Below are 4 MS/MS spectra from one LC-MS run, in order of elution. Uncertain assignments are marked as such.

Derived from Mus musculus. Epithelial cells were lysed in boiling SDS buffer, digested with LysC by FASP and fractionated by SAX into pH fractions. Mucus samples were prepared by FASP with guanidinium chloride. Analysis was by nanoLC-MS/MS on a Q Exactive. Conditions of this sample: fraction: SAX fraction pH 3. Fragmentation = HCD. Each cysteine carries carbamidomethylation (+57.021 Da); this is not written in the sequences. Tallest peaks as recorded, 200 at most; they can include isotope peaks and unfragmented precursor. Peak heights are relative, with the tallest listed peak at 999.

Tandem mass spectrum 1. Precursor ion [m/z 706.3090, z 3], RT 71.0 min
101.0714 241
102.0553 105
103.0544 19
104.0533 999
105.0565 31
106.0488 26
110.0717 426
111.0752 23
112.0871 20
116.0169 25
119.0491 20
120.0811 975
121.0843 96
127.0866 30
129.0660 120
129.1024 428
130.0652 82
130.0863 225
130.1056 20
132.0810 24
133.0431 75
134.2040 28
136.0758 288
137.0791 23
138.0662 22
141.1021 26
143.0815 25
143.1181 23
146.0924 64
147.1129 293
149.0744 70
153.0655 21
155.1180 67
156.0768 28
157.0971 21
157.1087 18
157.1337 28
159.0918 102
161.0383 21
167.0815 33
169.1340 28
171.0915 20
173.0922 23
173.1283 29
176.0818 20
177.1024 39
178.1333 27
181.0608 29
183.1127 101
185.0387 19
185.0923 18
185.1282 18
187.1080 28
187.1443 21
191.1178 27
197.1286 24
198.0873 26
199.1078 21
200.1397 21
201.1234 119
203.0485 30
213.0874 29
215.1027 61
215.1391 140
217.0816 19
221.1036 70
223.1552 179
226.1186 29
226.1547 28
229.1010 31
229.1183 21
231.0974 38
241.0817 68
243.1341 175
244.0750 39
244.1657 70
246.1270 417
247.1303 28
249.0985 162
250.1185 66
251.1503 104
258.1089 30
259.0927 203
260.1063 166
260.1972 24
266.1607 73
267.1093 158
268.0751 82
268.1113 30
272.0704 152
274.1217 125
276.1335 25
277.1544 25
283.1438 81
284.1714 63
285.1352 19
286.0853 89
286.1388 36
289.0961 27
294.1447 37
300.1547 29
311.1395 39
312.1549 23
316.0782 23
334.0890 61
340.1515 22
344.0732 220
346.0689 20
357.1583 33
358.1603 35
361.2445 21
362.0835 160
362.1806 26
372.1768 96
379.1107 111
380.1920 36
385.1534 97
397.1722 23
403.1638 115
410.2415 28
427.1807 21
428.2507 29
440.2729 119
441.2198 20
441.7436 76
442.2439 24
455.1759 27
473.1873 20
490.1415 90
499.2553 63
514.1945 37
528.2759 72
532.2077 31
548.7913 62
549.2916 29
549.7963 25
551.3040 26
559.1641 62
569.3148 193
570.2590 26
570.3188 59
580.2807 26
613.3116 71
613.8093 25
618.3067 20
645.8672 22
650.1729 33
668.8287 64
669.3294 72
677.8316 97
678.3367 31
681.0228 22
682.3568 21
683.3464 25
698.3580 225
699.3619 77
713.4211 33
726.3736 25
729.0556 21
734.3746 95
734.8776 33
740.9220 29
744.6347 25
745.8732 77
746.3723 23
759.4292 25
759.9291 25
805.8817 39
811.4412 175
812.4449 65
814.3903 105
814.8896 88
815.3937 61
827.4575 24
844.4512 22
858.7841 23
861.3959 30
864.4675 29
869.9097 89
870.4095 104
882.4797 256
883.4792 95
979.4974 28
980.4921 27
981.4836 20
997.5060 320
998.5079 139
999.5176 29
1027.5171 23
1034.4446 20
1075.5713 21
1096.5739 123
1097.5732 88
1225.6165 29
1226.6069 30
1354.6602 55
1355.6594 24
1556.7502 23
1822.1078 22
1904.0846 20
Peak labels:
* 147.1129 = y1 +K
* 284.1714 = y2 +H
* 440.2729 = y3 +R
* 569.3148 = y4 +E
* 698.3580 = y5 +E
* 811.4412 = y6 +L
* 882.4797 = y7 +A
* 441.7436 = y7(2+)
* 997.5060 = y8 +D
* 499.2553 = y8(2+)
* 1096.5739 = y9 +V
* 548.7913 = y9(2+)
* 1225.6165 = y10 +E
* 613.3116 = y10(2+)
* 1354.6602 = y11 +E
* 677.8316 = y11(2+)
* 734.3746 = y12(2+) +L
* 814.3903 = y13(2+) +C
* 869.9097 = y14(2+) +Q[Ammonia-loss]
* 379.1107 = b3 +CSM
* 490.1415 = b4 +Q[Ammonia-loss]
* 650.1729 = b5 +C
* 129.1024 = y1-H2O
* 130.0863 = y1-NH3
* 266.1607 = y2-H2O
* 551.3040 = y4-H2O
* 864.4675 = y7-H2O
* 979.4974 = y8-H2O
* 668.8287 = y11-H2O(2+)
* 805.8817 = y13-NH3(2+)
* 861.3959 = y14-NH3(2+)
* 133.0431 = a1
* 286.1388 = int. VDA
* 300.1547 = int. DAL
* 340.1515 = int. EEV-H2O
* 358.1603 = int. EEV
* 372.1768 = int. LEE
* 385.1534 = int. Q[Ammonia-loss]CL
* 403.1638 = int. CLE
* 473.1873 = int. EEVD
* 514.1945 = int. Q[Ammonia-loss]CLE
* 528.2759 = int. LEER
* 532.2077 = int. CLEE
* 102.0553 = imm E
* 104.0533 = imm M
* 110.0717 = imm H
* 112.0871 = imm R-NH3
* 105.0565 = imm M 13C
* 111.0752 = imm H 13C
* 130.1056 = y1-H2O 13C
* 442.2439 = y7(2+) 13C
* 549.2916 = y9(2+) 13C
* 549.7963 = y9(2+) 13C2
* 570.3188 = y4 13C
* 613.8093 = y10(2+) 13C
* 669.3294 = y11-H2O(2+) 13C
* 678.3367 = y11(2+) 13C
* 699.3619 = y5 13C
* 734.8776 = y12(2+) 13C
* 812.4449 = y6 13C
* 814.8896 = y13(2+) 13C
* 815.3937 = y13(2+) 13C2
* 870.4095 = y14(2+) 13C
* 883.4792 = y7 13C
* 980.4921 = y8-H2O 13C
* 998.5079 = y8 13C
* 999.5176 = y8 13C2
* 1097.5732 = y9 13C
* 1355.6594 = y11 13C
Candidate sequences:
* CSMQ[Ammonia-loss]CLEEVDALEERHK (likely, 70%)

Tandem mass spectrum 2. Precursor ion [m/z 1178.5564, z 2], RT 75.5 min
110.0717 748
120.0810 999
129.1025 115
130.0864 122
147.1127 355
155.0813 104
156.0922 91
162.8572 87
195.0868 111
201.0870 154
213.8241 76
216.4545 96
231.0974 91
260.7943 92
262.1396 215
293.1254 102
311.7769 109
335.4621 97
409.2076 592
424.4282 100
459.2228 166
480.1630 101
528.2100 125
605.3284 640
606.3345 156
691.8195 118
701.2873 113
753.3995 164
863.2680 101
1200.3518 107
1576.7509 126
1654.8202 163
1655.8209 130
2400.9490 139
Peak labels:
* 147.1127 = y1 +K
* 262.1396 = y2 +D
* 409.2076 = y3 +F
* 605.3284 = y5 +PV
* 1654.8202 = y15
* 201.0870 = b2 +EA
* 701.2873 = b6
* 129.1025 = y1-H2O
* 130.0864 = y1-NH3
* 195.0868 = int. HG
* 459.2228 = int. PVFD
* 110.0717 = imm H
* 120.0810 = imm F
* 606.3345 = y5 13C
* 1655.8209 = y15 13C
Candidate sequences:
* EAFTDHGEEFAGRGVFPVFDK with an M+1 precursor (very likely, 90%)
Source protein: unspecific monooxygenase (Cyp2c65, Q148B1)

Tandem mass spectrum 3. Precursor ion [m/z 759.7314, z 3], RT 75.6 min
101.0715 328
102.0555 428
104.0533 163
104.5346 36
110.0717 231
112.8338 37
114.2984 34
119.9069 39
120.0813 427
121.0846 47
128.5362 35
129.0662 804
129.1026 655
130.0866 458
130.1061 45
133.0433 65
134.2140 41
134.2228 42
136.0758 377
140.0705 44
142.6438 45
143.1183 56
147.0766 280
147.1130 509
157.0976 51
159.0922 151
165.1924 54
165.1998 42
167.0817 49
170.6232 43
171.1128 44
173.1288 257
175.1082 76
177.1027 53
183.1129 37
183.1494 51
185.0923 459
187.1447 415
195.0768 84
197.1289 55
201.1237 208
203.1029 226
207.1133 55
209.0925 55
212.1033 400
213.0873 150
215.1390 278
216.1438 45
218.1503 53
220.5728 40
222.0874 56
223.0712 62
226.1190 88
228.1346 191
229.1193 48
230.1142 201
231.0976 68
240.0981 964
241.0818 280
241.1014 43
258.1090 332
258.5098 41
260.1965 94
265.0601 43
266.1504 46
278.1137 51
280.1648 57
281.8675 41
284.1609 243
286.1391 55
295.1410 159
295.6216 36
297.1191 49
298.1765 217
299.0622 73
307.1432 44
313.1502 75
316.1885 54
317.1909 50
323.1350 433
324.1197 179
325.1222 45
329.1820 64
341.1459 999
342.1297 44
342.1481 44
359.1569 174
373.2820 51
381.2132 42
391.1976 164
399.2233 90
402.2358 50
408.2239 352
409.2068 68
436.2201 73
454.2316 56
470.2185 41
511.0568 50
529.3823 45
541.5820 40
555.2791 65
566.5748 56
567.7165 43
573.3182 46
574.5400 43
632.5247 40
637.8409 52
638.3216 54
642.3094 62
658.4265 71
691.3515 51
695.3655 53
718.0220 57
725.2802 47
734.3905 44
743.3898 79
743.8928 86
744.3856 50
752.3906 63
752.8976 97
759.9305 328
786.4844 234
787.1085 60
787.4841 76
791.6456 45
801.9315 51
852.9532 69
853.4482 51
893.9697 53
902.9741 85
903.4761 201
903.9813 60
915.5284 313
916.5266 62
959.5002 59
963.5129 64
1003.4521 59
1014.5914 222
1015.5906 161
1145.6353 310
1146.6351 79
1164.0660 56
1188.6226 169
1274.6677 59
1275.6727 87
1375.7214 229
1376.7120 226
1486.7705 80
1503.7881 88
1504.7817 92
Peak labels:
* 147.1130 = y1 +K
* 260.1965 = y2 +I
* 373.2820 = y3 +L
* 187.1447 = y3(2+)
* 529.3823 = y4 +R
* 658.4265 = y5 +E
* 786.4844 = y6 +Q
* 915.5284 = y7 +E
* 1014.5914 = y8 +V
* 1145.6353 = y9 +M
* 573.3182 = y9(2+)
* 1274.6677 = y10 +E
* 637.8409 = y10(2+)
* 1375.7214 = y11 +T
* 1503.7881 = y12 +Q
* 752.3906 = y12(2+)
* 801.9315 = y13(2+) +V
* 902.9741 = y15(2+) +TT
* 258.1090 = b2 +EQ
* 359.1569 = b3 +T
* 129.1026 = y1-H2O
* 130.0866 = y1-NH3
* 1486.7705 = y12-NH3
* 743.3898 = y12-H2O(2+)
* 893.9697 = y15-H2O(2+)
* 240.0981 = b2-H2O
* 241.0818 = b2-NH3
* 341.1459 = b3-H2O
* 342.1297 = b3-NH3
* 454.2316 = b4-H2O
* 555.2791 = b5-H2O
* 102.0555 = a1
* 230.1142 = a2
* 173.1288 = int. TV-CO
* 175.1082 = int. TT-CO
* 183.1129 = int. TV-H2O
* 185.0923 = int. TT-H2O
* 197.1289 = int. TL-H2O
* 201.1237 = int. TV
* 203.1029 = int. TT
* 213.0873 = int. TE-H2O
* 215.1390 = int. TL
* 228.1346 = int. VQ
* 229.1193 = int. VE
* 231.0976 = int. TE
* 298.1765 = int. TLT-H2O
* 316.1885 = int. TLT
* 329.1820 = int. TVQ
* 101.0715 = imm Q
* 104.0533 = imm M
* 130.1061 = y1-H2O 13C
* 216.1438 = int. TL 13C
* 241.1014 = b2-H2O 13C
* 342.1481 = b3-H2O 13C
* 743.8928 = y12-H2O(2+) 13C
* 752.8976 = y12(2+) 13C
* 787.4841 = y6 13C
* 903.4761 = y15(2+) 13C
* 903.9813 = y15(2+) 13C2
* 916.5266 = y7 13C
* 1015.5906 = y8 13C
* 1146.6351 = y9 13C
* 1275.6727 = y10 13C
* 1504.7817 = y12 13C
Candidate sequences:
* EQTLTTVQTEMVEQERLIK with an M+1 precursor (near certain, 99%)
Source protein: Golgb1 protein (Golgb1, B2RWW2)

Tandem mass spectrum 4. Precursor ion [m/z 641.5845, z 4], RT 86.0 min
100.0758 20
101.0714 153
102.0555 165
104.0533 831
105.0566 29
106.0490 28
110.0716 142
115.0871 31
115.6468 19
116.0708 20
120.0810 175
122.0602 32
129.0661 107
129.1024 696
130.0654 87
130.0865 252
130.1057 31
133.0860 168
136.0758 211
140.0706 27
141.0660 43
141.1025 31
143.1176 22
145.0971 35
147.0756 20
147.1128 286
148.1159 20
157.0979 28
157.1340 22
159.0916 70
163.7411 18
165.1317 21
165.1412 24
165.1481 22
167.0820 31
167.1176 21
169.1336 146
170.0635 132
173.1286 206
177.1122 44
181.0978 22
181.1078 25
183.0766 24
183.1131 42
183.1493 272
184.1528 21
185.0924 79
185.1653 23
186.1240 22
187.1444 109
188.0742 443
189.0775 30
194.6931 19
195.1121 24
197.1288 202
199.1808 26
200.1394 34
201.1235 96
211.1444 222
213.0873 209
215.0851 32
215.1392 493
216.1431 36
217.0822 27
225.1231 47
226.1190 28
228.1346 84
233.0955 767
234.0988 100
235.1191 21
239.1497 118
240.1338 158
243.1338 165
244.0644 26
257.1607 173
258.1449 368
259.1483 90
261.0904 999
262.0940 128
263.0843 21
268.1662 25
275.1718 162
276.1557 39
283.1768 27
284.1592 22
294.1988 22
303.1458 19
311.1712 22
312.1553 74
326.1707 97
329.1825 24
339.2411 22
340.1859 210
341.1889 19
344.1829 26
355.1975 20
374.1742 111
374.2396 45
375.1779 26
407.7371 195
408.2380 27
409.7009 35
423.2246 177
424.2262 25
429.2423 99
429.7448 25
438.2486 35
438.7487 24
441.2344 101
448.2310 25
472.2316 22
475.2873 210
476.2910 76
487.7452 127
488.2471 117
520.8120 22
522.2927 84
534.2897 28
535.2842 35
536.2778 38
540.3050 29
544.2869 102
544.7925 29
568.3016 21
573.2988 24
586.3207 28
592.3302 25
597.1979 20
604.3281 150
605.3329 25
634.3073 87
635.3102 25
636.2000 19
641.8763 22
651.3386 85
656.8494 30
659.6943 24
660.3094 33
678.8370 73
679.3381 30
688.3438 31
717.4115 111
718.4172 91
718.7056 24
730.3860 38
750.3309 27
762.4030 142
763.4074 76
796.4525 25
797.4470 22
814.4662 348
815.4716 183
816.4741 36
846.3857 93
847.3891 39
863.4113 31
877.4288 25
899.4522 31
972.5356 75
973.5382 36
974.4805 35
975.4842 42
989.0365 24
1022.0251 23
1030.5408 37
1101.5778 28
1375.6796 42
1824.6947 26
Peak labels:
* 147.1128 = y1 +K
* 275.1718 = y2 +Q
* 374.2396 = y3 +V
* 475.2873 = y4 +T
* 604.3281 = y5 +E
* 717.4115 = y6 +L
* 814.4662 = y7 +P
* 407.7371 = y7(2+)
* 972.5356 = y9 +GT
* 1101.5778 = y10 +E
* 261.0904 = b2 +ME
* 374.1742 = b3 +L
* 129.1024 = y1-H2O
* 130.0865 = y1-NH3
* 257.1607 = y2-H2O
* 258.1449 = y2-NH3
* 586.3207 = y5-H2O
* 796.4525 = y7-H2O
* 233.0955 = a2
* 173.1286 = int. TV-CO
* 183.1131 = int. TV-H2O
* 183.1493 = int. LP-CO
* 185.0924 = int. PD-CO
* 200.1394 = int. VQ-CO
* 201.1235 = int. TV
* 211.1444 = int. LP
* 213.0873 = int. PD
* 215.1392 = int. EL-CO
* 225.1231 = int. EL-H2O
* 228.1346 = int. VQ
* 243.1338 = int. EL
* 311.1712 = int. TVQ-H2O
* 326.1707 = int. LPD
* 329.1825 = int. TVQ
* 340.1859 = int. ELP
* 344.1829 = int. LET
* 441.2344 = int. TPLE
* 448.2310 = int. YRQ
* 540.3050 = int. PLETV
* 634.3073 = int. YRQW
* 660.3094 = int. PDYRQ
* 846.3857 = int. PDYRQW
* 101.0714 = imm Q
* 102.0555 = imm E
* 104.0533 = imm M
* 136.0758 = imm Y
* 159.0916 = imm W
* 105.0566 = imm M 13C
* 130.1057 = y1-H2O 13C
* 148.1159 = y1 13C
* 184.1528 = int. LP-CO 13C
* 216.1431 = int. EL-CO 13C
* 234.0988 = a2 13C
* 259.1483 = y2-NH3 13C
* 262.0940 = b2 13C
* 341.1889 = int. ELP 13C
* 375.1779 = b3 13C
* 408.2380 = y7(2+) 13C
* 476.2910 = y4 13C
* 605.3329 = y5 13C
* 635.3102 = int. YRQW 13C
* 718.4172 = y6 13C
* 815.4716 = y7 13C
* 816.4741 = y7 13C2
* 847.3891 = int. PDYRQW 13C
* 973.5382 = y9 13C
Candidate sequences:
* MELPDYRQWKIEGTPLETVQK with an M+2 precursor (near certain, 99%)
Source protein: NADH dehydrogenase [ubiquinone] 1 beta subcomplex subunit 3 (Ndufb3, Q9CQZ6)